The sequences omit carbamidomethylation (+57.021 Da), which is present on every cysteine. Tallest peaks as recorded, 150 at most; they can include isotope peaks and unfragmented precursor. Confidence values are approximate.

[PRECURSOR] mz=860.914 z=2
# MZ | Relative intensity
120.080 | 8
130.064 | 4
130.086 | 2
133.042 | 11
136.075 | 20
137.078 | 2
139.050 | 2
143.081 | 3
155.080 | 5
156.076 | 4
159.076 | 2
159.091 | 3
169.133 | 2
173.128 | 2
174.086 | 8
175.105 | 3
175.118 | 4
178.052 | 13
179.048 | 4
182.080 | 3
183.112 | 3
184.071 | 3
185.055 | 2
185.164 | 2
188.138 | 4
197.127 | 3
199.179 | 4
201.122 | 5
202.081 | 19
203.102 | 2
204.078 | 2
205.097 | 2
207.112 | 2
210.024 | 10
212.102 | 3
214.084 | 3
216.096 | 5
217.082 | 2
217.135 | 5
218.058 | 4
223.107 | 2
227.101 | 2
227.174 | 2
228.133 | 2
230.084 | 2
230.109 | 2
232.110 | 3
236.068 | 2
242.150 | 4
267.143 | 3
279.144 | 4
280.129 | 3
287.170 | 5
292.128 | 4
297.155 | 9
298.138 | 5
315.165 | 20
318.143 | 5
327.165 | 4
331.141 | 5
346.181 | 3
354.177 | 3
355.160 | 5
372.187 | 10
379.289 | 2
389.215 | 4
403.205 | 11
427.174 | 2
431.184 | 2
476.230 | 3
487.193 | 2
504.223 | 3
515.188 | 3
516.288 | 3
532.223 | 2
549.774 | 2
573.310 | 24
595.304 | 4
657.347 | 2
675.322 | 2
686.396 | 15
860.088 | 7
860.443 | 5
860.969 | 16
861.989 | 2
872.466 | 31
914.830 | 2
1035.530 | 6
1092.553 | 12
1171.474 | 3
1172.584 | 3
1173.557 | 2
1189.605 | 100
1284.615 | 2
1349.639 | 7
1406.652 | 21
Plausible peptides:
  NSLGCPGYWLGLGGNR (99%)
Elemental formula: C75H113N23O22S | Intensity explained: 68% | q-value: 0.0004 | Source protein: Transmembrane protein 89 (Tmem89, Q9DA04) | Residues: 60-75 | Protein's organism: Mus musculus | Precursor neutral mass: 1719.813 Da
Fragment ions: y1+ (175.118), y3+ (346.181), y4+ (403.205), y5+ (516.288), y6+ (573.310), y7+ (686.396), y8+ (872.466), y9+ (1035.530), y10+ (1092.553), y11+ (1189.605), y11++ (595.304), y12+ (1349.639), y12++ (675.322), y13+ (1406.652), b2+ (202.081), b3+ (315.165), b4+ (372.187), b5+ (532.223), y11-NH3+ (1172.584), b2-H2O+ (184.071), b2-NH3+ (185.055), b3-H2O+ (297.155), b3-NH3+ (298.138), b4-H2O+ (354.177), b4-NH3+ (355.160), b5-NH3+ (515.188), a2+ (174.086), a3+ (287.170), a5+ (504.223), int PG (155.080), int SL-CO (173.128), int SL-H2O (183.112), int SL (201.122), int GC (218.058), int GLG (228.133), int PGY (318.143), int LGC (331.141), imm. C(cam) (133.042), imm. Y (136.075), imm. W (159.091), imm. Y M+1 (137.078)

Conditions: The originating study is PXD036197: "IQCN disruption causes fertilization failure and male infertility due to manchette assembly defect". Sampled organism(s): Mus musculus. Experimental condition: strain: C57BL/6J; material: testis; time: 8 weeks of age; extract: calmodulin immunoprecipitation eluate. Cleavage enzyme: trypsin. Data acquired on Q Exactive HF. Fragment peaks have been charge-reduced to 1+ wherever their charge could be determined.